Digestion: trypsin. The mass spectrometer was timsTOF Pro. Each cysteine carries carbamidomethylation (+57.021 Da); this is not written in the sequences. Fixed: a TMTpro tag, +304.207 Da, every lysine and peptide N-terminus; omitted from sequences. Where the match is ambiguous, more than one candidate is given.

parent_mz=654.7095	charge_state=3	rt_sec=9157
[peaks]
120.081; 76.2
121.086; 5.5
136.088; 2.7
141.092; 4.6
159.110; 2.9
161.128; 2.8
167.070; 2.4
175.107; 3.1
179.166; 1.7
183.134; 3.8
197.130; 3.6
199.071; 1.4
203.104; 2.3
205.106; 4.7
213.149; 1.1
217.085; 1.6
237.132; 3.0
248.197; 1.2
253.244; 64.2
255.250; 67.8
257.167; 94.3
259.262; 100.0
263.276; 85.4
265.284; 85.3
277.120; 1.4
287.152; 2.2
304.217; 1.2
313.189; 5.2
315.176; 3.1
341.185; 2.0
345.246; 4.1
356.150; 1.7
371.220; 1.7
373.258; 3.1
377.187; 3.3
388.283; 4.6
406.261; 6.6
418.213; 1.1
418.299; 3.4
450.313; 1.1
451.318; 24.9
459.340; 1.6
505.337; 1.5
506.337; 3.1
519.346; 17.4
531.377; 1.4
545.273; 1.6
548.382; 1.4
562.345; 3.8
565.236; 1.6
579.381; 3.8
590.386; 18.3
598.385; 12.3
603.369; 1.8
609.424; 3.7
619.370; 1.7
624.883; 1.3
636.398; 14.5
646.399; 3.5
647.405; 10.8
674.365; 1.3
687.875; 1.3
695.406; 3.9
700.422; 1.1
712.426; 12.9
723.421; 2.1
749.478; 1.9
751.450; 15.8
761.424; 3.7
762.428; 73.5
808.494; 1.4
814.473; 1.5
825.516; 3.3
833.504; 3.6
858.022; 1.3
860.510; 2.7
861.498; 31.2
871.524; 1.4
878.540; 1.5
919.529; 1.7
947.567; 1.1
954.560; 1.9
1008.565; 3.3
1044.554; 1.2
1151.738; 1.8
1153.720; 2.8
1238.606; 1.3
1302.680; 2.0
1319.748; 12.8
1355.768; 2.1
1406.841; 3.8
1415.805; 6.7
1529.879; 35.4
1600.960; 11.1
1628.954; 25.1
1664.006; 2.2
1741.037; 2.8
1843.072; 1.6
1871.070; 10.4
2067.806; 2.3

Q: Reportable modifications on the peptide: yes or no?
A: Negative.

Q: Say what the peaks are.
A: 451.318 (y1); 598.385 (y2); 712.426 (y3); 825.516 (y4); 954.560 (y5); 406.261 (b1); 519.346 (b2); 590.386 (b3); 647.405 (b4); 762.428 (b5); 861.498 (b6); 1008.565 (b7); 695.406 (y3-NH3); 808.494 (y4-NH3); 833.504 (a6); 120.081 (immonium F); 121.086 (immonium F+i)

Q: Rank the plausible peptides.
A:
1. TLAGDVFELNFK: 0.99

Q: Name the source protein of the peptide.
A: Dolichyl-diphosphooligosaccharide--protein glycosyltransferase subunit 2 (Rpn2, A0A9J7G620), residues 327 to 338; it is shared, with other genes numbering 1.

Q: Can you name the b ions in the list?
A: b1, b2, b3, b4, b5, b6 and b7.

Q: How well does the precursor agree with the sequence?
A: The theoretical m/z is 654.7112, which gives an error of -2.7 ppm.

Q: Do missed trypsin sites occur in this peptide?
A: Zero.